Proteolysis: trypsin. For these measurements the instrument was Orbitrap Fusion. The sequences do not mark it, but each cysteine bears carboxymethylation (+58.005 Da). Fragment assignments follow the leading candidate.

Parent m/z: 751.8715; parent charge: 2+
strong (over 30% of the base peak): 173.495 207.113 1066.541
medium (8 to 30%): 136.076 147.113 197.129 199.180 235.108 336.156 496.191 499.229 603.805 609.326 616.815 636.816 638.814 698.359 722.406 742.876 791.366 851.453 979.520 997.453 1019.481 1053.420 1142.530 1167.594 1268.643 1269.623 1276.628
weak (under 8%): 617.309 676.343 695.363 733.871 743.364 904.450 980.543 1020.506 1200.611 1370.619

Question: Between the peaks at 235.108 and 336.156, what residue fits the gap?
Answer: A residue mass of 101.048, that of threonine (T), matches the observed gap of 101.048.

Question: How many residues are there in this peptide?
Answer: 13 residues long.

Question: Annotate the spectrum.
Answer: y1 +K 147.113, y5 609.326, y6 +I 722.406, y7 +E 851.453, y8 +Q 979.520, y9 +S 1066.541, y10 +T 1167.594, y11 +T 1268.643, b2 +AY 235.108, b3 +T 336.156, a2 207.113, precursor-H2O++ 742.876, precursor-NH3++ 743.364, immonium Y 136.076

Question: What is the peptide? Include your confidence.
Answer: AYTTSQEIYEAVK, secure
Apparently also in the isolation window: LLGSIDIDHTQYK [z=2] - y5 676.343, y6 791.366, y7 904.450, y8 1019.481, y11 1276.628